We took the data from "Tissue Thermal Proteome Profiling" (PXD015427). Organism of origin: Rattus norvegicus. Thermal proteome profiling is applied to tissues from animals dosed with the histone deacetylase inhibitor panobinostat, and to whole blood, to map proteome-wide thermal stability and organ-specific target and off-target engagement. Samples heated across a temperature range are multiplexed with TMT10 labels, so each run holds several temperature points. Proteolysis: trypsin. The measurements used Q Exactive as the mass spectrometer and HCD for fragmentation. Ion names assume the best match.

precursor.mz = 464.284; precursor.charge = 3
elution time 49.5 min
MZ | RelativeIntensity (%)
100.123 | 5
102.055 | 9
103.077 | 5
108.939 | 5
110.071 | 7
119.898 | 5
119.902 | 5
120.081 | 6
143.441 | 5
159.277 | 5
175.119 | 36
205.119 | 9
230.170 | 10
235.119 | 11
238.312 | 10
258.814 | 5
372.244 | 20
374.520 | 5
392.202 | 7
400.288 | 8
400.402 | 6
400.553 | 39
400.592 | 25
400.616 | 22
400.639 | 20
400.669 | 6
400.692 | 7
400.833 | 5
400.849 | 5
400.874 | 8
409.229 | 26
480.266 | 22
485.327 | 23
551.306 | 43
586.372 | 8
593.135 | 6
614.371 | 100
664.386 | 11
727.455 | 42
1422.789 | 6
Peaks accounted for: y1 +R 175.12 | y3 +PH 409.23 | y3 2+ 205.12 | y4 +A 480.27 | y5 +A 551.31 | y6 +L 664.39 | b2 +(+229.16)-AA 372.24 | b3 +L 485.33 | b4 +E 614.37 | b5 +L 727.46 | y3-NH3 392.20 | a4 586.37 | internal PH 235.12 | immonium E 102.06 | immonium H 110.07 | intact tag 230.17
Best hit: (+229.16)-AALELLAAPHR
Est. probability: 0.99
PTMs: a TMT 6/10/11-plex tag on the N-terminus | Formula: C60[13C]4H108N17[15N]O16 | Monoisotopic mass: 1389.8295 Da | Cleavages seen: 8 of 10 | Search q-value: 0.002 | From protein: F-box and leucine-rich repeat protein 8 (Fbxl8, D3ZYT9) | Position in protein: 206-216 | Species: Rattus norvegicus | Precursor neutral mass: 1389.830 Da